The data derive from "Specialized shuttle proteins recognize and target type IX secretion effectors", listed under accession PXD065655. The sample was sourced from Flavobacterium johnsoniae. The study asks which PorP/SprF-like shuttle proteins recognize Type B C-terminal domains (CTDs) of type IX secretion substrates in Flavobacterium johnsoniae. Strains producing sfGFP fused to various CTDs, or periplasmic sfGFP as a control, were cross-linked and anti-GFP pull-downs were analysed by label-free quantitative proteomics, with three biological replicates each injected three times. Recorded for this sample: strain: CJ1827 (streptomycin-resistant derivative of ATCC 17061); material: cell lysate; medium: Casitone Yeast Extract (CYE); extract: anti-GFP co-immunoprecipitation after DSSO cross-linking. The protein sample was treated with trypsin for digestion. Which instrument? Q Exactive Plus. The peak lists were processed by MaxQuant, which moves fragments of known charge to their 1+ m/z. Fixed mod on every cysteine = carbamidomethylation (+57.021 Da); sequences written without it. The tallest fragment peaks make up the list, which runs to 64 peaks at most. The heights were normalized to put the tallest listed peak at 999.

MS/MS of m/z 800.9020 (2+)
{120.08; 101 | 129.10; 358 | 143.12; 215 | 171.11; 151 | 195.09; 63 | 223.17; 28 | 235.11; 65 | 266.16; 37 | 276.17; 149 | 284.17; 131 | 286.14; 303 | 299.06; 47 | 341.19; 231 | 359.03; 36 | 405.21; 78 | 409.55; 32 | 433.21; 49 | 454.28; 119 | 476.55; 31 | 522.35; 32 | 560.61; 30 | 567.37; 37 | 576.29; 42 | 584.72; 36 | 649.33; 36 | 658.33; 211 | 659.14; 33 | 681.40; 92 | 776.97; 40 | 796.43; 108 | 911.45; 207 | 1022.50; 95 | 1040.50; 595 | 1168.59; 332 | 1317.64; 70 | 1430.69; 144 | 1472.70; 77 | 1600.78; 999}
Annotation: 129.10 is y1-H2O; 143.12 is a2; 171.11 is b2; 576.29 is y5; 911.45 is b8; 1430.69 is y12
Suggested sequence: GLYYANKTNNDSLK (confidence 60%)
Observed mass: 1599.789 Da